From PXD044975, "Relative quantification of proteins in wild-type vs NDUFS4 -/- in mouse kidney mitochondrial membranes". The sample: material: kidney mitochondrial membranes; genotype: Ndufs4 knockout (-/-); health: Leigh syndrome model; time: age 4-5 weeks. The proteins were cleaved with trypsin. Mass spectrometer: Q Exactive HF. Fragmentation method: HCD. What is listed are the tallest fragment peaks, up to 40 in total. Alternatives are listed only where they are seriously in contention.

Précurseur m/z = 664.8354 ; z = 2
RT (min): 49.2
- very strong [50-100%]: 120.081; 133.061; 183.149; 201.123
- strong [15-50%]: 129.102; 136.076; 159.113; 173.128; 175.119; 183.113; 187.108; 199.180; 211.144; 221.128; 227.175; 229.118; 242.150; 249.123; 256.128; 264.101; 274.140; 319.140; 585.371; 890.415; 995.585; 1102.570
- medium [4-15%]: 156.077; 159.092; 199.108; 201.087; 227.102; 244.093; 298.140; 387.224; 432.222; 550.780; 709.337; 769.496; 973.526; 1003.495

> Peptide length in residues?
11 residues long.

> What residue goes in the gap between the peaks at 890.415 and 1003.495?
The difference is 113.080, which corresponds to leucine or isoleucine (L/I), residue mass 113.084.

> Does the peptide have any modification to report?
No.

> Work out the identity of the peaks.
y2 +HY 319.140, y3 +L 432.222, y7 890.415, y8 +I 1003.495, y9^2 +P 550.780, b2 +EV 229.118, a2 201.123, imm(Y) 136.076, imm(W) 159.092

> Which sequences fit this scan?
- EVPIGSWQLHY | 0.99

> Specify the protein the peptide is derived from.
Meprin A subunit beta (Mep1b, Q61847), residues 380 to 390.

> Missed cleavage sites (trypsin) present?
Missed sites: 0.

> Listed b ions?
b2.

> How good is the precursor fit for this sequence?
With a calculated m/z of 664.8353, the error comes to +0.1 ppm.